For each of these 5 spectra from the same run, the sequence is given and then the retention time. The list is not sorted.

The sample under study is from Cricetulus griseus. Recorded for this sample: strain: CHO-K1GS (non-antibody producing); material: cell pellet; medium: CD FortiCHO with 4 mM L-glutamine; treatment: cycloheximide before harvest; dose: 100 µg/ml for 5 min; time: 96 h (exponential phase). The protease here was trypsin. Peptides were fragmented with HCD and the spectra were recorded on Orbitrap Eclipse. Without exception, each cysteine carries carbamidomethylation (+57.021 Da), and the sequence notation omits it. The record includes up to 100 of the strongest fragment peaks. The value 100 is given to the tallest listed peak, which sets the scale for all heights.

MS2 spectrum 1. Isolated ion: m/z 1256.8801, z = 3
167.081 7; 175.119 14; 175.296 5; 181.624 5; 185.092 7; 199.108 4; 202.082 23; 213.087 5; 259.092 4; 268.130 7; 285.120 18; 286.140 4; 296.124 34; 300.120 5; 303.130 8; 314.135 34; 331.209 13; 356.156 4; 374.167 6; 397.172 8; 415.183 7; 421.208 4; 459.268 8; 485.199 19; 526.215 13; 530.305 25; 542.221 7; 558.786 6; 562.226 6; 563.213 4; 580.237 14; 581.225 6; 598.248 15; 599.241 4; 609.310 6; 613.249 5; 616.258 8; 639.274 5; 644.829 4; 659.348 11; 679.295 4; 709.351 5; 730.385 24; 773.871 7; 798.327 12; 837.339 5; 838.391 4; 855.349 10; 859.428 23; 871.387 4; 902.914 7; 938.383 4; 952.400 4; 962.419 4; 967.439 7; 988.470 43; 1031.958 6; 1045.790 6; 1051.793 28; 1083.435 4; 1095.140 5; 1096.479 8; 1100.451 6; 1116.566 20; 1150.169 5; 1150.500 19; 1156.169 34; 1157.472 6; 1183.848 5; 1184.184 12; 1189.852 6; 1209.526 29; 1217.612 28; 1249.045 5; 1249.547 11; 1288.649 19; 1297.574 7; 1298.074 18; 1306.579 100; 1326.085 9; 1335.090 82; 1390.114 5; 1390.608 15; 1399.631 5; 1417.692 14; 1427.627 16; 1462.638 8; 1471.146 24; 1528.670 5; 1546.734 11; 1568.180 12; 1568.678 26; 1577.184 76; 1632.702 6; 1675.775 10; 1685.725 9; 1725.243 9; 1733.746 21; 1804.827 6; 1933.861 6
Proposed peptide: NSTPSEPDSGQGPPPEEEEEEEEATKEEAEAQGVR
Confidence in the match: 0.99
Not ruled out: n/a
Peak annotations: 167.081 is int(PS-H2O), 175.119 is y1, 185.092 is int(PS), 199.108 is int(TP), 202.082 is b2, 213.087 is int(PD), 259.092 is int(EE), 268.130 is int(STP-H2O), 285.120 is b3-H2O, 286.140 is int(STP), 296.124 is int(PSE-H2O), 300.120 is int(PDS), 303.130 is b3, 314.135 is int(PSE), 331.209 is y3, 415.183 is int(TPSE), 421.208 is y8-H2O^2, 459.268 is y4, 485.199 is int(PDSGQ), 526.215 is int(PSEPD), 530.305 is y5, 542.221 is int(PDSGQG), 558.786 is y10^2, 598.248 is b6-H2O, 609.310 is y11^2, 613.249 is int(PSEPDS), 616.258 is b6, 644.829 is y12^2, 659.348 is y6, 679.295 is int(PPPEEE), 709.351 is y13^2, 730.385 is y7, 773.871 is y14^2, 838.391 is y15^2, 859.428 is y8, 902.914 is y16^2, 967.439 is y17^2, 988.470 is y9, 1031.958 is y18^2, 1096.479 is y19^2, 1100.451 is b11, 1116.566 is y10, 1156.169 is y32^3, 1157.472 is b12, 1189.852 is y33^3, 1209.526 is y21^2, 1217.612 is y11, 1249.045 is y22-H2O^2, 1249.547 is y22-NH3^2, 1288.649 is y12, 1297.574 is y23-H2O^2, 1298.074 is y23-NH3^2, 1306.579 is y23^2, 1326.085 is y24-H2O^2, 1335.090 is y24^2, 1390.114 is y25-H2O^2, 1390.608 is y25-NH3^2, 1417.692 is y13, 1427.627 is y26^2, 1462.638 is y27-NH3^2, 1471.146 is y27^2, 1528.670 is y28^2, 1546.734 is y14, 1568.180 is y29-H2O^2, 1568.678 is y29-NH3^2, 1577.184 is y29^2, 1632.702 is y30-H2O^2, 1675.775 is y15, 1725.243 is y32-NH3^2, 1733.746 is y32^2, 1804.827 is y16, 1933.861 is y17
RT: 53.1 min

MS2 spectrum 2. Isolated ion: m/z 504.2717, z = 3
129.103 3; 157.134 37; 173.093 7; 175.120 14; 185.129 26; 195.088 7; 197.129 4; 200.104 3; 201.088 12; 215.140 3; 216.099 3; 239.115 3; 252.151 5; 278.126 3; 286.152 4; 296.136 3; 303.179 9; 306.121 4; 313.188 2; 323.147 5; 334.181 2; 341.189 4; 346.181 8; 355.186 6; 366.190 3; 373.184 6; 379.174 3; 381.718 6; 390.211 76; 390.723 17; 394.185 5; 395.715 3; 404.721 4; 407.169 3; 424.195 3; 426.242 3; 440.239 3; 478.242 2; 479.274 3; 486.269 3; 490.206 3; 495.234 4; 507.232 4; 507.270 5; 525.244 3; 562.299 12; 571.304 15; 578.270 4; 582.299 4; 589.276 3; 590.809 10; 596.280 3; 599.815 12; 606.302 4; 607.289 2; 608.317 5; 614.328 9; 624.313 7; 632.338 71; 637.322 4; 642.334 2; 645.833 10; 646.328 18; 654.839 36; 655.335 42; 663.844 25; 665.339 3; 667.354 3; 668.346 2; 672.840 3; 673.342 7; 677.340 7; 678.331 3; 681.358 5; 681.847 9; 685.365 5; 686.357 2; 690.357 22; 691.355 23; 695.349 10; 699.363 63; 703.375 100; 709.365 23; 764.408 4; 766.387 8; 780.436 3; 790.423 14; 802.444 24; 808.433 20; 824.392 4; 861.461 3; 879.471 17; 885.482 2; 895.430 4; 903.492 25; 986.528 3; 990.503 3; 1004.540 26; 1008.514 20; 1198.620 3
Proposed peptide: LAQGHTTVAELSQR
Confidence in the match: 0.99
Not ruled out: n/a
Peak annotations: 157.134 is a2, 173.093 is int(AE-CO), 175.120 is y1, 185.129 is b2, 195.088 is int(GH), 200.104 is int(AQ), 201.088 is int(AE), 216.099 is int(SQ), 239.115 is int(HT), 252.151 is y4^2, 278.126 is int(GHT-H2O), 286.152 is y2-NH3, 296.136 is int(GHT), 303.179 is y2, 313.188 is b3, 323.147 is int(QGH), 346.181 is b7-H2O^2, 355.186 is b7^2, 373.184 is y3-NH3, 390.211 is y3, 394.185 is int(AQGH), 395.715 is b8-H2O^2, 404.721 is b8^2, 424.195 is int(QGHT), 440.239 is b9^2, 479.274 is a5, 486.269 is y4-NH3, 507.270 is b5, 562.299 is y10-H2O^2, 571.304 is y10^2, 590.809 is y11-H2O^2, 599.815 is y11^2, 608.317 is b6, 614.328 is y5-H2O, 632.338 is y5, 654.839 is y12-H2O^2, 655.335 is y12-NH3^2, 663.844 is y12^2, 685.365 is y6-H2O, 690.357 is y13-H2O^2, 691.355 is b7-H2O, 699.363 is y13^2, 703.375 is y6, 709.365 is b7, 780.436 is a8, 790.423 is b8-H2O, 802.444 is y7, 808.433 is b8, 861.461 is b9-H2O, 879.471 is b9, 885.482 is y8-H2O, 903.492 is y8, 986.528 is y9-H2O, 990.503 is b10-H2O, 1004.540 is y9, 1008.514 is b10, 1198.620 is y11
RT: 28.4 min

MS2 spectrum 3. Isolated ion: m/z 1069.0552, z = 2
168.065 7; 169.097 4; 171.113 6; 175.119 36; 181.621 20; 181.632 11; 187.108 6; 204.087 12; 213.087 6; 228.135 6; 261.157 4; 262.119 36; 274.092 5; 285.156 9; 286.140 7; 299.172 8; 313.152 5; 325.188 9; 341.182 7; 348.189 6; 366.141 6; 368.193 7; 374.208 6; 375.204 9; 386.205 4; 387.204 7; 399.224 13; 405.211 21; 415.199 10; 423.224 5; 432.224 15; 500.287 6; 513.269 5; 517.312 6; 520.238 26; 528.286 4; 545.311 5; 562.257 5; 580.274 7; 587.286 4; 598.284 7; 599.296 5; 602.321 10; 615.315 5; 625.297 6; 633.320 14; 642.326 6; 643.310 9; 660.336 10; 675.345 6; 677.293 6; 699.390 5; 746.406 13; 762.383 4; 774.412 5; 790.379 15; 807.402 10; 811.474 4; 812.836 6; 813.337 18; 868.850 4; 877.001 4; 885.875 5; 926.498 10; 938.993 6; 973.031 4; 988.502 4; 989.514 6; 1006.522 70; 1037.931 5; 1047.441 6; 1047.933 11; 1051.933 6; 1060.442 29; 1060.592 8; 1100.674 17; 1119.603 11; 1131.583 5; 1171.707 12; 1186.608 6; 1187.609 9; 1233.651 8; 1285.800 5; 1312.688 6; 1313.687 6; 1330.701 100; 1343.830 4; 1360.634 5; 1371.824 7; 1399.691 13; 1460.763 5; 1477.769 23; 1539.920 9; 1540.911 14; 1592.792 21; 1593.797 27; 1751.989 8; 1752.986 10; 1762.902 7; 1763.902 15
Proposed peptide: FNLGLDFPNLPYLLDGSNK
Confidence in the match: 0.99
Not ruled out: n/a
Peak annotations: 171.113 is int(LG), 228.135 is int(NL), 261.157 is y2, 262.119 is b2, 285.156 is int(NLG), 286.140 is int(GLD), 325.188 is int(PNL), 348.189 is y3, 374.208 is int(LPY), 375.204 is b3, 399.224 is int(LGLD), 405.211 is y4, 415.199 is b4-NH3, 432.224 is b4, 517.312 is a5, 520.238 is y5, 528.286 is b5-NH3, 545.311 is b5, 602.321 is int(PYLLD), 615.315 is y6-H2O, 633.320 is y6, 642.326 is b6-H2O, 643.310 is b6-NH3, 660.336 is b6, 746.406 is y7, 790.379 is b7-NH3, 807.402 is b7, 988.502 is y9-H2O, 1006.522 is y9, 1119.603 is y10, 1131.583 is b10, 1233.651 is y11, 1312.688 is y12-H2O, 1313.687 is y12-NH3, 1330.701 is y12, 1477.769 is y13, 1592.792 is y14, 1593.797 is y14 M+1, 1762.902 is y16
RT: 117.6 min

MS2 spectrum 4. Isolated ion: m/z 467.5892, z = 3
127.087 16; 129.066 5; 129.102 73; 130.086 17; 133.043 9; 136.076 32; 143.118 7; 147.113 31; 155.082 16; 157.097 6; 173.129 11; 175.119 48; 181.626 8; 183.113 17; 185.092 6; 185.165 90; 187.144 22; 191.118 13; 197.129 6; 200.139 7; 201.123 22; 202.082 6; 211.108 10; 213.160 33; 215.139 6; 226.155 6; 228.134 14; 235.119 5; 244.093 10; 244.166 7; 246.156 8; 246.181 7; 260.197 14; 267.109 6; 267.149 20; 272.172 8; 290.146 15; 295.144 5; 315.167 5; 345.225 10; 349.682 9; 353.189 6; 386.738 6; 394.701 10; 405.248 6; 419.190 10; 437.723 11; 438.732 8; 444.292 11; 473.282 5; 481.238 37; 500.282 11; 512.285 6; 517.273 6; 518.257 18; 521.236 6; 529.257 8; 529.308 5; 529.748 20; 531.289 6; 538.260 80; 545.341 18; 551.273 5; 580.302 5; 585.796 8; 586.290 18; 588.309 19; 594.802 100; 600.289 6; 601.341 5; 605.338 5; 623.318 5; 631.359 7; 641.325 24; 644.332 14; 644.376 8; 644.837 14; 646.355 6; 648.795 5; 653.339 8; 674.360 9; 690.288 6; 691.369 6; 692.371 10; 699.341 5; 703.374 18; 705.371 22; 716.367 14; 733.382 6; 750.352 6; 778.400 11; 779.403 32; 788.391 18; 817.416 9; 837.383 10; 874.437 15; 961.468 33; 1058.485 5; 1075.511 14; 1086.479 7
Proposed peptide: LVINSGNGKVEDR
Confidence in the match: 0.99
Not ruled out: n/a
Peak annotations: 175.119 is y1, 185.165 is a2, 200.139 is int(IN-CO), 202.082 is int(NS), 213.160 is b2, 228.134 is int(IN), 290.146 is y2, 315.167 is y5-NH3^2, 419.190 is y3, 437.723 is y8^2, 481.238 is y9^2, 518.257 is y4, 529.257 is y10-H2O^2, 529.748 is y10-NH3^2, 538.260 is y10^2, 585.796 is y11-H2O^2, 586.290 is y11-NH3^2, 594.802 is y11^2, 644.332 is y12^2, 644.837 is y12^2 M+1, 646.355 is y5, 703.374 is y6, 817.416 is y7, 874.437 is y8, 961.468 is y9, 1058.485 is y10-NH3, 1075.511 is y10
RT: 25.5 min

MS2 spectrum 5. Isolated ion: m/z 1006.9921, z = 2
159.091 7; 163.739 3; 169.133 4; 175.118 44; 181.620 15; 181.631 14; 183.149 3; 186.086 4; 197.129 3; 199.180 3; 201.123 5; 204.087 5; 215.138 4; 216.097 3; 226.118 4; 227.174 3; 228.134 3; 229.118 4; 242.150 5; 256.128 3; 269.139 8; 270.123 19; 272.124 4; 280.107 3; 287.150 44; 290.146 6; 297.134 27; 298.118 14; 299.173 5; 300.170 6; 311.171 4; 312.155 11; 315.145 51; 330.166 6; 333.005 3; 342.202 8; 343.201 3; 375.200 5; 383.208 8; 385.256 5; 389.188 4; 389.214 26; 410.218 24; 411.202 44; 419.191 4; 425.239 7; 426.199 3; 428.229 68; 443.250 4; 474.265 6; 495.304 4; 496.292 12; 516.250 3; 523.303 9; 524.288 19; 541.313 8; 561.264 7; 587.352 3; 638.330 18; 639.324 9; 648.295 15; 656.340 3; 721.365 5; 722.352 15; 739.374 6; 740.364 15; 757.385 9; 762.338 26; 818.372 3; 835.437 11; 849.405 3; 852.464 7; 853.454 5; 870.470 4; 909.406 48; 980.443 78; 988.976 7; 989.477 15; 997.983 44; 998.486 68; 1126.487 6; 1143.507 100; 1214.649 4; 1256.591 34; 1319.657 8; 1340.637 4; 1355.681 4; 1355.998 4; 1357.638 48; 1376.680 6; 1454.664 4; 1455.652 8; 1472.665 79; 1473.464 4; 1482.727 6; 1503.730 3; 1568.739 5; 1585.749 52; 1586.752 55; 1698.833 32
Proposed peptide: QWLIDTLYAFNSGDVDR
Confidence in the match: 0.99
Not ruled out: n/a
Peak annotations: 159.091 is W immonium, 175.118 is y1, 197.129 is int(TL-H2O), 199.180 is int(LI-CO), 201.123 is int(ID-CO), 215.138 is int(TL), 227.174 is int(LI), 229.118 is int(ID), 272.124 is int(GDV), 287.150 is a2, 290.146 is y2, 297.134 is b2-H2O, 298.118 is b2-NH3, 300.170 is int(WL), 312.155 is int(IDT-H2O), 315.145 is b2, 330.166 is int(IDT), 342.202 is int(LID), 389.214 is y3, 410.218 is b3-H2O, 411.202 is b3-NH3, 428.229 is b3, 443.250 is int(LIDT), 523.303 is b4-H2O, 524.288 is b4-NH3, 541.313 is b4, 561.264 is y5, 638.330 is b5-H2O, 648.295 is y6, 656.340 is b5, 739.374 is b6-H2O, 740.364 is b6-NH3, 757.385 is b6, 762.338 is y7, 852.464 is b7-H2O, 870.470 is b7, 909.406 is y8, 980.443 is y9, 997.983 is p-H2O^2, 998.486 is p-H2O^2 M+1, 1126.487 is y10-NH3, 1143.507 is y10, 1256.591 is y11, 1357.638 is y12, 1454.664 is y13-H2O, 1472.665 is y13, 1585.749 is y14, 1586.752 is y14 M+1, 1698.833 is y15
RT: 111.3 min